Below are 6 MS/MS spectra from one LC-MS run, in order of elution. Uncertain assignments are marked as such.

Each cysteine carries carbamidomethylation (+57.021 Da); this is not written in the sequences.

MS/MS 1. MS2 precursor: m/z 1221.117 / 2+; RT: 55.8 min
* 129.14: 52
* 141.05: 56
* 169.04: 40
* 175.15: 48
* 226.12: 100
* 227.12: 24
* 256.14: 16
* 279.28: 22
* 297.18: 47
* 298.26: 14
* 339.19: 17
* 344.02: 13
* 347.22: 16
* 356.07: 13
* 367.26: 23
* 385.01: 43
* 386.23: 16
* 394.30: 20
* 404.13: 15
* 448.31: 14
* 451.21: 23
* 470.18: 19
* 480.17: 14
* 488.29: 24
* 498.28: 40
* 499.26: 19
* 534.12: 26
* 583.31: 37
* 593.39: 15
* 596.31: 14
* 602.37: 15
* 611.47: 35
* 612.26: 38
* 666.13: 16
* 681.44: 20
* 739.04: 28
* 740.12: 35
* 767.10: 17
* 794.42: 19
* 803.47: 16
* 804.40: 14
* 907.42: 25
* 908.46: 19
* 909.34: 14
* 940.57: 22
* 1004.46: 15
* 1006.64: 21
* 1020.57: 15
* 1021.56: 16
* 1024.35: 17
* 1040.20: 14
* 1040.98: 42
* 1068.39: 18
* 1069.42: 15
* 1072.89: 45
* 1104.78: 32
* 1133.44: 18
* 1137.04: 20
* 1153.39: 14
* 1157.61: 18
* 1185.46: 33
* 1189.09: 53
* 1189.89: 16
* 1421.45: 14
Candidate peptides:
1) APKPGTELLLGDDESIHATM[+15.9949]TAR as its M+2 isotope	99%
Labelled peaks:
141.05: a2
175.15: y1
297.18: b3
169.04: b2
907.42: b9
451.21: b5
279.28: b3-H2O
681.44: b7
394.30: b4
794.42: b8
767.10: y14++
347.22: y3
666.13: y6
803.47: y7
1020.57: b10

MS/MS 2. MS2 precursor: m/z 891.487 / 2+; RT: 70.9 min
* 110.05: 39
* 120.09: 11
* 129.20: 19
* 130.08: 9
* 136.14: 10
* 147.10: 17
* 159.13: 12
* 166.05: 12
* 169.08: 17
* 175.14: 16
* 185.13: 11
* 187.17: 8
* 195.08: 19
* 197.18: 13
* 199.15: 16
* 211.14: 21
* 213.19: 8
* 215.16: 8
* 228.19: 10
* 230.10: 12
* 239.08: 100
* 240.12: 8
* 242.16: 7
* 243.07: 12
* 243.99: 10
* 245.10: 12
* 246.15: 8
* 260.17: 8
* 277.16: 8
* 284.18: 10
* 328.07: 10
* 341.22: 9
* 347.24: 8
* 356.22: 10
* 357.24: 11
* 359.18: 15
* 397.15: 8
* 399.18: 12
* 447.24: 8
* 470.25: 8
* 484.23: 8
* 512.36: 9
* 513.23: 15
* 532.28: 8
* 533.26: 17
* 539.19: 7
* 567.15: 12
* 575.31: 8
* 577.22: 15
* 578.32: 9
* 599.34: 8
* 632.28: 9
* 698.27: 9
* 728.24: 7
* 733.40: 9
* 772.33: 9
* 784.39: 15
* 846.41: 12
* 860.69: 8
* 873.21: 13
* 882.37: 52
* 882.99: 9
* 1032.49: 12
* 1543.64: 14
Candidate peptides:
1) HTPVSDISVLTVGQ[+0.9840]SLK	95%
Labelled peaks:
239.08: b2
882.37: prec-H2O++
211.14: a2
533.26: y5
147.10: y1
1032.49: y10
243.07: y2-NH3
846.41: y8
733.40: y7
772.33: y15++
632.28: y6
260.17: y2
347.24: y3
242.16: y2-H2O

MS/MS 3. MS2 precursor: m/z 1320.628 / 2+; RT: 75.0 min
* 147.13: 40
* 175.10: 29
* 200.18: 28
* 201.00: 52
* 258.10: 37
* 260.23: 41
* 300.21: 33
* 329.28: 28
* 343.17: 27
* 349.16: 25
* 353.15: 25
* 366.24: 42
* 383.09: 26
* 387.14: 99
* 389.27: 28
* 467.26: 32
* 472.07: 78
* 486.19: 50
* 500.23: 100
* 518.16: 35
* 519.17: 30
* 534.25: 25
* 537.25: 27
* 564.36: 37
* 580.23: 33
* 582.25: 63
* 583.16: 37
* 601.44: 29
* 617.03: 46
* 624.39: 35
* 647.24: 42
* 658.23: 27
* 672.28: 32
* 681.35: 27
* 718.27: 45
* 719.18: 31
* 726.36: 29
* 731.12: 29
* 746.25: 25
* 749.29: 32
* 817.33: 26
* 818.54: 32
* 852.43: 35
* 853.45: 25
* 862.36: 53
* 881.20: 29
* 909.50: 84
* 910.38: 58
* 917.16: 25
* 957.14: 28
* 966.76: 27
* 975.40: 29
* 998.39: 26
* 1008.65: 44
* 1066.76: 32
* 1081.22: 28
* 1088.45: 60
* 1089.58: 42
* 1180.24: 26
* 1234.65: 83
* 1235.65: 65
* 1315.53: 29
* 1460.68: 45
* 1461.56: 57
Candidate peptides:
1) AEEGIW[+31.9898]M[+15.9949]TDVPEPEVGHNDLLIK	90%
Labelled peaks:
500.23: b5
387.14: b4
909.50: y8
1234.65: y11
1235.65: y11 M+1
910.38: y8 M+1
201.00: b2
1460.68: y13
718.27: b6
1008.65: y9
260.23: y2
147.13: y1
852.43: y7
731.12: y13++
601.44: y5
853.45: y7 M+1

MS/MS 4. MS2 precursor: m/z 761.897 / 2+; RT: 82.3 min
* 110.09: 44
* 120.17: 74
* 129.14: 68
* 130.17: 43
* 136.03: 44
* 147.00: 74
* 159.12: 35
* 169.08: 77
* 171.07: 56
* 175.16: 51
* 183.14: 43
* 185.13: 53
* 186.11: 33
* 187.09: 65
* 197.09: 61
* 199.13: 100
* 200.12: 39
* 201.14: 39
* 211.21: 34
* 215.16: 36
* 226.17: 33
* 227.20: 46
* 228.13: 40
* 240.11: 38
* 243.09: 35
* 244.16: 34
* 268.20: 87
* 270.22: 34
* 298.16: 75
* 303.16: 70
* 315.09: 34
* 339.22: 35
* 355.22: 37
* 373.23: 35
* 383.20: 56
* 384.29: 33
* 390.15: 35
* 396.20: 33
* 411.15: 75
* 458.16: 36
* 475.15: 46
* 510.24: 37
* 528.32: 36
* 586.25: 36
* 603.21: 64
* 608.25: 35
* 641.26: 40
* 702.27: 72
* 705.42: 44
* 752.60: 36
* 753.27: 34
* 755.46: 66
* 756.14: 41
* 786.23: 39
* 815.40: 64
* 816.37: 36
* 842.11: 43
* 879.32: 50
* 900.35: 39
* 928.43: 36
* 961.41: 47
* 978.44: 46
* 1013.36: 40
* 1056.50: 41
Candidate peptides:
1) [+26.0157]-GLAAGADVSFGSFGLK	85%
Labelled peaks:
268.20: b3
169.08: a2
120.17: Imm-F
147.00: y1
129.14: y1-H2O
755.46: y7
197.09: b2
1056.50: y10
240.11: a3
608.25: y6
339.22: b4
753.27: prec-H2O++
396.20: b5

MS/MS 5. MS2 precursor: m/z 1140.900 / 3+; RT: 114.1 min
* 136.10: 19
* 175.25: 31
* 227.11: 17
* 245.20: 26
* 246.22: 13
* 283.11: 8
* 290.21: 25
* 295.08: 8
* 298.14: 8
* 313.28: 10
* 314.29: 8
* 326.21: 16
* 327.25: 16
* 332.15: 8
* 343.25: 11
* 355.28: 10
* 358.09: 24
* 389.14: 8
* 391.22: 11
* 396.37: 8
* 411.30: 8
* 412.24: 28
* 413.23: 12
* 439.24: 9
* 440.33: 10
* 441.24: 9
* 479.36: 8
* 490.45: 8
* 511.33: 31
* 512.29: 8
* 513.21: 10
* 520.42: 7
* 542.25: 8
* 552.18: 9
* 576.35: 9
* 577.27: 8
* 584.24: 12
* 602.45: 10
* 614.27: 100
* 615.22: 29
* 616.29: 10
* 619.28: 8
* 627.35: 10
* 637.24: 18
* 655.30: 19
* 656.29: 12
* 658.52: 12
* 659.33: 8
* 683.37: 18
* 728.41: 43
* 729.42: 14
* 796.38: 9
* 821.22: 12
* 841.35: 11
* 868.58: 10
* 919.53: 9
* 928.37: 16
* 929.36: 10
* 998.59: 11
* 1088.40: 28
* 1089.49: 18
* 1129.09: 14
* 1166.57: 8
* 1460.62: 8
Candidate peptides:
1) GTSVYFPSQVVPM[+15.9949]LPEVLSN[+0.9840]GLCSLNPQVDR	75%
2) GTSVYFPSQ[+0.9840]VVPM[+15.9949]LPEVLSNGLCSLNPQVDR	10%
Labelled peaks, taking the likeliest candidate:
614.27: y5
728.41: y6
175.25: y1
615.22: y5 M+1
1088.40: y9
290.21: y2
655.30: b6
136.10: Imm-Y
1089.49: y9 M+1
637.24: b6-H2O
928.37: y8
729.42: y6 M+1
841.35: y7
929.36: y8 M+1
627.35: a6
1460.62: y13
389.14: y3

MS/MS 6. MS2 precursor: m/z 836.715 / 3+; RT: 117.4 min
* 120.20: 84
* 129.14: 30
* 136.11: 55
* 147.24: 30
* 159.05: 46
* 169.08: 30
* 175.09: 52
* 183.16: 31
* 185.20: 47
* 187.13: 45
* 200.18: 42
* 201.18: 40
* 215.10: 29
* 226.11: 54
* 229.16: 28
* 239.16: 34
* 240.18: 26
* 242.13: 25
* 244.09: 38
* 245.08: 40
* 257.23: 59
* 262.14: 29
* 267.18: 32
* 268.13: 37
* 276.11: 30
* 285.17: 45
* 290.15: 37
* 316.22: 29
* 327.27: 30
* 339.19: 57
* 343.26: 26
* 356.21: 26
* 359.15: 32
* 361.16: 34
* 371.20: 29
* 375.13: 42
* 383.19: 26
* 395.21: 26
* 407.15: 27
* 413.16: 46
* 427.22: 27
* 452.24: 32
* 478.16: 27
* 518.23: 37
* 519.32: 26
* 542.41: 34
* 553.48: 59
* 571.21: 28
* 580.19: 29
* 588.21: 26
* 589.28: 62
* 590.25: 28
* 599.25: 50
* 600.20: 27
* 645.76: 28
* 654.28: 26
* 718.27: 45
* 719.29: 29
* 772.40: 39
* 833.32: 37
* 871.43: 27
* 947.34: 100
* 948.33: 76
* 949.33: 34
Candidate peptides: none found

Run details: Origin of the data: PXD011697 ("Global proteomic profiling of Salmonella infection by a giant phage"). Taxon: Salmonella phage SPN3US. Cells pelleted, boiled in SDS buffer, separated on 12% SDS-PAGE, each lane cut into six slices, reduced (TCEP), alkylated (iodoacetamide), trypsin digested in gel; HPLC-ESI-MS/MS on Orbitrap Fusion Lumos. Recorded for this sample: material: cells; medium: M9CA medium with glucose. Cleavage enzyme: trypsin. The mass spectrometer used for acquisition was Orbitrap Fusion Lumos. Fragments were measured at unit resolution, so match them within 0.5 m/z.